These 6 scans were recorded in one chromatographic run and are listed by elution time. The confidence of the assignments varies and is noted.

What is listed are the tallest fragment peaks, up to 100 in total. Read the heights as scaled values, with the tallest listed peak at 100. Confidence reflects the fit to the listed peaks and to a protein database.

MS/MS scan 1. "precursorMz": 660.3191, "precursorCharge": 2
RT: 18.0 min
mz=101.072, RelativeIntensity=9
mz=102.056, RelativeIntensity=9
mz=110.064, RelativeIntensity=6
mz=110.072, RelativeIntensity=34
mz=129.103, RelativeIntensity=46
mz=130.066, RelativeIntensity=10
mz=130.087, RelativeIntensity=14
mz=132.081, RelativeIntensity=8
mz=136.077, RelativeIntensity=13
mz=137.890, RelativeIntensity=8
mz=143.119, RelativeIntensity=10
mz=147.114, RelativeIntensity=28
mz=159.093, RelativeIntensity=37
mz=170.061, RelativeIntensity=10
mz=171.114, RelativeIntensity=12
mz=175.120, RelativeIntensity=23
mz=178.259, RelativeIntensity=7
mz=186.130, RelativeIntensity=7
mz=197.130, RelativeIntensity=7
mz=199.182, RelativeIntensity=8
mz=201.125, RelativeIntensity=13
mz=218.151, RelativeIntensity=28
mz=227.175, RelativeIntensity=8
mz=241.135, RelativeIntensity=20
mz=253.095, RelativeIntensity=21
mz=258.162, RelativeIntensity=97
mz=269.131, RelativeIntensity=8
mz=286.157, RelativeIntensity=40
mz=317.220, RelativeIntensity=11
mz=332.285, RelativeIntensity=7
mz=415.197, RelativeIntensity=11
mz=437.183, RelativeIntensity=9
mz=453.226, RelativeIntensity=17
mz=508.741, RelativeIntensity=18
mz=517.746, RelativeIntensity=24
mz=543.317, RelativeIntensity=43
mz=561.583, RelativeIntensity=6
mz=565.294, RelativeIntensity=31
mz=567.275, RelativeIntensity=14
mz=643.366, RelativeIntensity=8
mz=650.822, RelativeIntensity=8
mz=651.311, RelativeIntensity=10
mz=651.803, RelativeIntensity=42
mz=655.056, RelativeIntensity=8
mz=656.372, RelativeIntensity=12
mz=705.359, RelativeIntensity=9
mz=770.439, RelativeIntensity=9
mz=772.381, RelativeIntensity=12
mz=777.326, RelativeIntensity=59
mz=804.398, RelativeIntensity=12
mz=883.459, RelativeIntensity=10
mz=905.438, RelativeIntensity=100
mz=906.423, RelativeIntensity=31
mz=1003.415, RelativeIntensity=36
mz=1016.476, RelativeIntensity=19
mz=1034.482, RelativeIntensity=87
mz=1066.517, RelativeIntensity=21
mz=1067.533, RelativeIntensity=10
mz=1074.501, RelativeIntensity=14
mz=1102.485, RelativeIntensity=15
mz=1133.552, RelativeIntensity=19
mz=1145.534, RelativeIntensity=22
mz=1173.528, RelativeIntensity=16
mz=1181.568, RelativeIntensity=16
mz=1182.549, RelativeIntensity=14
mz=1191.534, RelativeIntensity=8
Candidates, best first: {"WVEPQDPEVAK plus a sodium ion in place of a proton (+21.982 Da), site not determined": "90%"}
Organism: Acididesulfobacillus acetoxydans; Measured neutral mass: 1318.624 Da
Peak labels:
y8 905.44
a2 258.16
y9 1034.48
b6 777.33
y1-H2O 129.10
y5 543.32
prec-NH3 2+ 651.80
b2 286.16
imm. W 159.09
b8 1003.42
y2 218.15
y1 147.11
y9 2+ 517.75
a10 1145.53
y10 1133.55
y9-H2O 1016.48
y9-H2O 2+ 508.74
y8 2+ 453.23
b10 1173.53
b9 1102.49
y10 2+ 567.28
y1-NH3 130.09
y2-NH3 201.13
int VA 171.11
b3 415.20
y3 317.22
int VA-CO 143.12
prec-H2O 2+ 651.31
imm. Q 101.07
imm. E 102.06

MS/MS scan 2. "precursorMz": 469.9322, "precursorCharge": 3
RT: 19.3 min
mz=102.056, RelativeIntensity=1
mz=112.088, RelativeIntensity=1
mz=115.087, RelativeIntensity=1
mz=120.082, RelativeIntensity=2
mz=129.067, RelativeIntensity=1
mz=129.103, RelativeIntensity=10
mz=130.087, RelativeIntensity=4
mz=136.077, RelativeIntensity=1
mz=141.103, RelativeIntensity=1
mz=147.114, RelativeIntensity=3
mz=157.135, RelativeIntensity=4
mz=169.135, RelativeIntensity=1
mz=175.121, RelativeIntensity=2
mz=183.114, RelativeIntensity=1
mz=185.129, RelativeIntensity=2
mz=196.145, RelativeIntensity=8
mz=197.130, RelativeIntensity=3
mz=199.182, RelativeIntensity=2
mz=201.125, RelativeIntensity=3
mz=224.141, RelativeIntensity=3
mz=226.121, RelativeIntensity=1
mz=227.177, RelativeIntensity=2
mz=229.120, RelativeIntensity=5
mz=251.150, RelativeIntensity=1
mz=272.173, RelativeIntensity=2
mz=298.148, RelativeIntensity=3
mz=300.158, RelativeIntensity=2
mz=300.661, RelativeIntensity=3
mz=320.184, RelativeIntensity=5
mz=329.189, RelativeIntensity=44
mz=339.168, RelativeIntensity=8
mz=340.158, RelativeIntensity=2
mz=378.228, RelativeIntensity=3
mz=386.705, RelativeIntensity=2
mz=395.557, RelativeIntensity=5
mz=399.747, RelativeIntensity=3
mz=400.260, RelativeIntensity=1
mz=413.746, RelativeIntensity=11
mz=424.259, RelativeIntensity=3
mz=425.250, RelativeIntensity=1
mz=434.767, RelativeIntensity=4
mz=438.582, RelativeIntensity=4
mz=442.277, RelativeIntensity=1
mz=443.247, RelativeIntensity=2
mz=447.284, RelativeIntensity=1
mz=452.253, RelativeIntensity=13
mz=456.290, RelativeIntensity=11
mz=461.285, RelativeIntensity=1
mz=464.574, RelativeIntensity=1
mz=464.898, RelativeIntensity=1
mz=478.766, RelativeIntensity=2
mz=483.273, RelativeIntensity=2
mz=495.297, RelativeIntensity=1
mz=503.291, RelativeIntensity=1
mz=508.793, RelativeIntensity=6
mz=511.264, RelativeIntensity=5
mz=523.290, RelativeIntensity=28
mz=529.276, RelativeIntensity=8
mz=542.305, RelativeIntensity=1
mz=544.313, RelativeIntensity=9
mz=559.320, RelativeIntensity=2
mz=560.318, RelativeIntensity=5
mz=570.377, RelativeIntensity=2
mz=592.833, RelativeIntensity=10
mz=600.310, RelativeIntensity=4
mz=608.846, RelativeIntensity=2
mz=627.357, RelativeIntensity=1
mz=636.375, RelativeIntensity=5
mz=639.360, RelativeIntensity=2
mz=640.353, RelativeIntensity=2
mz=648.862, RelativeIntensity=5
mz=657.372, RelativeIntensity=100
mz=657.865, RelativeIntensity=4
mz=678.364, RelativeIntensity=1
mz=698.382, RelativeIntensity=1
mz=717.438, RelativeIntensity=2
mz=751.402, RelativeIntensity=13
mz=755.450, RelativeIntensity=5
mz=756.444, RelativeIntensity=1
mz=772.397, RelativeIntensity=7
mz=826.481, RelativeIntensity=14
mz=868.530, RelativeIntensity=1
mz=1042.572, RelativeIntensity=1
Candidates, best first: {"QID(-h2o)LAIDPGRAEK": "85%", "anything else": "15%"}
Mods: dehydration on D3; Theoretical neutral mass: 1406.7518 Da; Organism: Acididesulfobacillus acetoxydans; Measured neutral mass: 1406.775 Da
Peak labels:
y6 657.37
y6 2+ 329.19
b5 523.29
b7 751.40
b4 452.25
y1-H2O 129.10
b3 339.17
y7 772.40
int PGRAE 511.26
b6 636.38
int ID 229.12
y5 560.32
y6-H2O 2+ 320.18
int LA-CO 157.14
y1-NH3 130.09
int ID-CO 201.13
b2-H2O 224.14
y1 147.11
a4 424.26
y12 2+ 640.35
int AID 300.16
int LA 185.13
y7 2+ 386.71
y6-H2O 639.36
y9 2+ 478.77
y8 2+ 443.25
a5 495.30
imm. E 102.06
y5-H2O 542.31
imm. R-NH3 112.09

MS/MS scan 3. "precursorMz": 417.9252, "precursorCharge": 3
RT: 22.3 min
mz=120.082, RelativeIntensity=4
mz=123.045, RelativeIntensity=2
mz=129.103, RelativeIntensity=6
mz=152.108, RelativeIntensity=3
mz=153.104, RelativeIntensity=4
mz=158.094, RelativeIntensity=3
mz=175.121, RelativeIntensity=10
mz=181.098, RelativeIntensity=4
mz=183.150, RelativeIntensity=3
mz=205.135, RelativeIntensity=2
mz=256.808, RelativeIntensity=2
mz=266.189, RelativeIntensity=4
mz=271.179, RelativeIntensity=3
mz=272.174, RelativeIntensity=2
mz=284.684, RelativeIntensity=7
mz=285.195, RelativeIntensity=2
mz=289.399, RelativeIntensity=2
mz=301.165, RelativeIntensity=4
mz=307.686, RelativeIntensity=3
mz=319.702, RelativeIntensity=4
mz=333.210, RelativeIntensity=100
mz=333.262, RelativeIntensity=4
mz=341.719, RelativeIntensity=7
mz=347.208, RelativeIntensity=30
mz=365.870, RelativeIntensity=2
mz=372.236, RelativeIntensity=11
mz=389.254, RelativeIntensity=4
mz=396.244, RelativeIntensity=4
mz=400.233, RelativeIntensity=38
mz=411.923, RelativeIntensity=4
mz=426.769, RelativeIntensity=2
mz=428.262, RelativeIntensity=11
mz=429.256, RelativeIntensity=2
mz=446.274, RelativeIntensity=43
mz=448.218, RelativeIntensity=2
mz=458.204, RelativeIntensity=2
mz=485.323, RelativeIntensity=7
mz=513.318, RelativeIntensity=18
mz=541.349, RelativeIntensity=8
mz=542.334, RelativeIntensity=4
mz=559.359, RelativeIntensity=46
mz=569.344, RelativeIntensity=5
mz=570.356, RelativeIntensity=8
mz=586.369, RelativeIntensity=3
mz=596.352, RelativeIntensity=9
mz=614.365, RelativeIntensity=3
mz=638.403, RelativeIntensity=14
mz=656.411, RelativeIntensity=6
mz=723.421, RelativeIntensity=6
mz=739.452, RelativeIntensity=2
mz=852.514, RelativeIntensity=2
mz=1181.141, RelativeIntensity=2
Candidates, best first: not identified
Measured neutral mass: 1250.754 Da

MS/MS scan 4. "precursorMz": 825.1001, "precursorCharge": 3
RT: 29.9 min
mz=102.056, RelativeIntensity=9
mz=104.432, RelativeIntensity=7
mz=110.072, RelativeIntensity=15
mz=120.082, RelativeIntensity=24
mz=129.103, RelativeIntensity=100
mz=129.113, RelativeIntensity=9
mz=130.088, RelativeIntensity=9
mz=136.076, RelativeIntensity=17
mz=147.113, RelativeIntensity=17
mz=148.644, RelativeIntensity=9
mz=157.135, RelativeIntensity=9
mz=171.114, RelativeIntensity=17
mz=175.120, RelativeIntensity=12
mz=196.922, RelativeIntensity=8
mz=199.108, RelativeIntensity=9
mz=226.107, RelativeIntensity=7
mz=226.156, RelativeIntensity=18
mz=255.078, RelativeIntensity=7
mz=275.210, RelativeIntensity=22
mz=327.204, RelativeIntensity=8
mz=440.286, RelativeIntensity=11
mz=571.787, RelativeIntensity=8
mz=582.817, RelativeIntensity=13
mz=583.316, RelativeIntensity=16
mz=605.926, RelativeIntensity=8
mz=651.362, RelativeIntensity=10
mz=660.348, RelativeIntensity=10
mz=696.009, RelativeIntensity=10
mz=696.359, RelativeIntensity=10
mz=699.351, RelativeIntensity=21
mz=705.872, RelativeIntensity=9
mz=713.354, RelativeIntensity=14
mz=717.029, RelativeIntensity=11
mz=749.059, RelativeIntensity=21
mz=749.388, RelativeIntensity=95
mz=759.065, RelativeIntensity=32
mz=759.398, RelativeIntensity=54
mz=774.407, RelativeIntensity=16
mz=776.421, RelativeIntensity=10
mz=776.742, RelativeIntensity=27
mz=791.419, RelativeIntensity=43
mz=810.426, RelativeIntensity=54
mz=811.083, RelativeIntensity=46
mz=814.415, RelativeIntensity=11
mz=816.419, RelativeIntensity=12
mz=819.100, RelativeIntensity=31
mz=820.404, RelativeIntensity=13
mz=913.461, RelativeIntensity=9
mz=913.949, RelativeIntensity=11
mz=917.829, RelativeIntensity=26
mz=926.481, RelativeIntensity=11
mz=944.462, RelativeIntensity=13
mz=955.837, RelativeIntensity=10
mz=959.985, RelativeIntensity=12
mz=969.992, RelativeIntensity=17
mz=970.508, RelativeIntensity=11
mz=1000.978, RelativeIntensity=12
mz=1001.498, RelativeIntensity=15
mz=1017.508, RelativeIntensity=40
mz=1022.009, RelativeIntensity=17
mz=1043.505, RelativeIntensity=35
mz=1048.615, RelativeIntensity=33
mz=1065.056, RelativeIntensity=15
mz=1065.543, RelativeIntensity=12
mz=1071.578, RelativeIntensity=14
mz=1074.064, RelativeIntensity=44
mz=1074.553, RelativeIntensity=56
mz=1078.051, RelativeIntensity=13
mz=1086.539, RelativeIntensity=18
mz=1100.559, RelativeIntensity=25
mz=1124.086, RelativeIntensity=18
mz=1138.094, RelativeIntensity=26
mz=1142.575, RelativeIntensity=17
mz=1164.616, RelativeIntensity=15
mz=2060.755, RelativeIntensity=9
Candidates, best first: unidentified
Measured neutral mass: 2472.278 Da

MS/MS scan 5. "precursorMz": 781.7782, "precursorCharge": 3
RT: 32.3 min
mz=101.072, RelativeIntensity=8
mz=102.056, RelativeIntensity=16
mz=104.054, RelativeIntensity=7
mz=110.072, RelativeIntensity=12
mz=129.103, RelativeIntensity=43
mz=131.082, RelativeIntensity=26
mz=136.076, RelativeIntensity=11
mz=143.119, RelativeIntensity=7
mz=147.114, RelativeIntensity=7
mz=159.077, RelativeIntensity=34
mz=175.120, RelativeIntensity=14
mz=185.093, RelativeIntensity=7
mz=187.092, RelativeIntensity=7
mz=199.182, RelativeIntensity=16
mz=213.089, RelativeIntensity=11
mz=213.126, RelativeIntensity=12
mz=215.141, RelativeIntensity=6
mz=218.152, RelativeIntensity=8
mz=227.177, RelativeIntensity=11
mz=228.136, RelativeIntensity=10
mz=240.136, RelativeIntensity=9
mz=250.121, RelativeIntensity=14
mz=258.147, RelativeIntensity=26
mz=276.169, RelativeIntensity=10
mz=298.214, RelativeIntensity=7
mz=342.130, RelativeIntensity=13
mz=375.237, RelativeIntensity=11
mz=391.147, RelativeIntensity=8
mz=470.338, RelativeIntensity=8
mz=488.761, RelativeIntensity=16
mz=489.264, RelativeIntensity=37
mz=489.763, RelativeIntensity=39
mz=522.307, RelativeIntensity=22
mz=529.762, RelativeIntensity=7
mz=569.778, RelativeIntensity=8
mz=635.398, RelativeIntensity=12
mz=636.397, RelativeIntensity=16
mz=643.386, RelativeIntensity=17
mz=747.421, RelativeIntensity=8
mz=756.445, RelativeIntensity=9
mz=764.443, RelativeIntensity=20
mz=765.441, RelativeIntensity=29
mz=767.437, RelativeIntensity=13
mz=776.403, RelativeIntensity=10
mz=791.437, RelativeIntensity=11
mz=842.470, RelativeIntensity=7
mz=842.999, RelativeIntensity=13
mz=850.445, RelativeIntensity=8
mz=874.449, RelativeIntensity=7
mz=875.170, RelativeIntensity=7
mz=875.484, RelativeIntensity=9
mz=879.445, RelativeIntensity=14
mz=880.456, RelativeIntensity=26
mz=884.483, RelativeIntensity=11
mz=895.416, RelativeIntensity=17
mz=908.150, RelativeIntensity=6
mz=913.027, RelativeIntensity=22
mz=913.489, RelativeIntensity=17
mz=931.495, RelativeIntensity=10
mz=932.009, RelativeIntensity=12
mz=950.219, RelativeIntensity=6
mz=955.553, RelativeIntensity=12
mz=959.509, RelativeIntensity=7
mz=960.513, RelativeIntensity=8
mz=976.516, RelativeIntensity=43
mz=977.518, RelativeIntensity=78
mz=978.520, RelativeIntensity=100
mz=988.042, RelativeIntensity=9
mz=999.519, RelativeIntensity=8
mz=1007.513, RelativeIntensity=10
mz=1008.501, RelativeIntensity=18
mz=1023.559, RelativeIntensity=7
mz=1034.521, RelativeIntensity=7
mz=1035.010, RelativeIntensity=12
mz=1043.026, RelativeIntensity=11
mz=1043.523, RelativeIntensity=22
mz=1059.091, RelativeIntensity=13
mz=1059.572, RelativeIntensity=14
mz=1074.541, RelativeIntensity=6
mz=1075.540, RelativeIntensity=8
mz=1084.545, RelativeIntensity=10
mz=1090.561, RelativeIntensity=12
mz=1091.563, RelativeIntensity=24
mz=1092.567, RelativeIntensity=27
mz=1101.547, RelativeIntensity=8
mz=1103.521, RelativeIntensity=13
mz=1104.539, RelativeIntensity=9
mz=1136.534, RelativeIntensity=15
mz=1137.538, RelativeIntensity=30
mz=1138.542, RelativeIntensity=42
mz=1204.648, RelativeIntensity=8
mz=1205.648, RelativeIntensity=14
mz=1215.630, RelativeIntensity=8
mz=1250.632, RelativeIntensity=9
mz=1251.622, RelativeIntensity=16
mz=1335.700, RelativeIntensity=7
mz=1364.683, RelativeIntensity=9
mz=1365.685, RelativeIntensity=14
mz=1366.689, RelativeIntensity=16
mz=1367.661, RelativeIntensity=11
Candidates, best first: {"LLAALAAEGKPQDPLFQQIVAK, carrying a sodium ion in place of a proton (+21.982 Da) at an undetermined site": "40%", "anything else": "60%"}
Measured neutral mass: 2342.313 Da
Peak labels:
y1-H2O 129.10
imm. E 102.06
a2 199.18
y20 2+ 1059.09
y13 2+ 767.44
b17-H2O 2+ 884.48
b2 227.18
y17 2+ 931.50
y18 2+ 988.04
imm. Q 101.07
b15-NH3 2+ 747.42
y2 218.15
b3 298.21
y19 2+ 1023.56
y1 147.11

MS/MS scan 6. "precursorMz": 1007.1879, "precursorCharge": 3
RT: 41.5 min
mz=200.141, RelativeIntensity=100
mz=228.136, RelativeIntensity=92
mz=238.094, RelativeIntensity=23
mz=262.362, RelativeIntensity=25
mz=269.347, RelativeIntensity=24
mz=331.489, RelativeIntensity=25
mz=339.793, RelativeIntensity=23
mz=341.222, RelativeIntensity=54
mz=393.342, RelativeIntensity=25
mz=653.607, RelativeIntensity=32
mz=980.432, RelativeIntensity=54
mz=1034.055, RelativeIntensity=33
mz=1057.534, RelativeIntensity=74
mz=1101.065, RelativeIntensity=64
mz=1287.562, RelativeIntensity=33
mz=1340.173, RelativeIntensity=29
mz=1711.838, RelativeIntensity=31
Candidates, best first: {"NIIYSEVSPGFLIQ(deam)GLGLHPDGESGYAGK": "50%", "anything else": "50%"}
Measured neutral mass: 3018.542 Da
Peak labels:
a2 200.14
b2 228.14
y21 2+ 1057.53
y22 2+ 1101.07
b3 341.22
y10 980.43
y26 2+ 1340.17

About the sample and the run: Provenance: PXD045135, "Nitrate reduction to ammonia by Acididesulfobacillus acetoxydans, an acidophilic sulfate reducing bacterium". The sample is from Acididesulfobacillus acetoxydans. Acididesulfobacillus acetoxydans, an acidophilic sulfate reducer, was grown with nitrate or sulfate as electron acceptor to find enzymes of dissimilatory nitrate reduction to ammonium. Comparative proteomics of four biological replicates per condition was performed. Sample details: strain: DSM 29876; material: cells; medium: anoxic basal medium with glycerol and yeast extract; time: mid-exponential phase; treatment: sulfate as electron acceptor (20 mM sulfate). The sample was digested using trypsin. Spectra were acquired by HCD fragmentation; the instrument was Orbitrap Exploris 480.